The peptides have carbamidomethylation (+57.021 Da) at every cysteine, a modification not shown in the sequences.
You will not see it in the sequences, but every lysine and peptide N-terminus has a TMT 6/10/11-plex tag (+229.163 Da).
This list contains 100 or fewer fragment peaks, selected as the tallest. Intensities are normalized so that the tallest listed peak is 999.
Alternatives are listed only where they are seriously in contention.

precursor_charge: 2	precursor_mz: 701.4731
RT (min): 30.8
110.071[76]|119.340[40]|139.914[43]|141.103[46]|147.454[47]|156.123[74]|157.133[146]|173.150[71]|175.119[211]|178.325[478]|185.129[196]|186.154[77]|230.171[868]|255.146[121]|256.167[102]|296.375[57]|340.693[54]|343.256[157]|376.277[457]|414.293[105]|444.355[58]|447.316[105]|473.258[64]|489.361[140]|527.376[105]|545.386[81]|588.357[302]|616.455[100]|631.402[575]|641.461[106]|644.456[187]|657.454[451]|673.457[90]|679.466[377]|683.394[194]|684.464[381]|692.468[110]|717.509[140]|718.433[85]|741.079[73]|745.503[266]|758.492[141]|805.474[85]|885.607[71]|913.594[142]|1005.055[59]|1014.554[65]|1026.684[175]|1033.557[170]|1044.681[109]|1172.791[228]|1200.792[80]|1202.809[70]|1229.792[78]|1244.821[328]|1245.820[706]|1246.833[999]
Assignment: GKTPALK
Certainty: 0.75
Precursor neutral mass: 1400.932 Da
Fragment assignments: 230.171 cleaved tag, 376.277 y1, 489.361 y2, 616.455 a2, 644.456 b2, 657.454 y4, 692.468 parent-H2O(2+), 717.509 a3, 745.503 b3, 758.492 y5, 913.594 b5, 1026.684 b6

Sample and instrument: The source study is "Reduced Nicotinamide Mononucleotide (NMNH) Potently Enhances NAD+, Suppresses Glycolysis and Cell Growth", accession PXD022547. In terms of species, the sample is from Homo sapiens. Proteins extracted in 8 M urea, reduced, alkylated, trypsin digested 14 h, TMT sixplex labelled, pooled, desalted, HPLC fractionated; nano-LC-MS/MS on Orbitrap Fusion Lumos in data-dependent acquisition. Recorded for this sample: material: cultured cells. The digestion used trypsin. Run on Orbitrap Fusion Lumos, fragmented with HCD.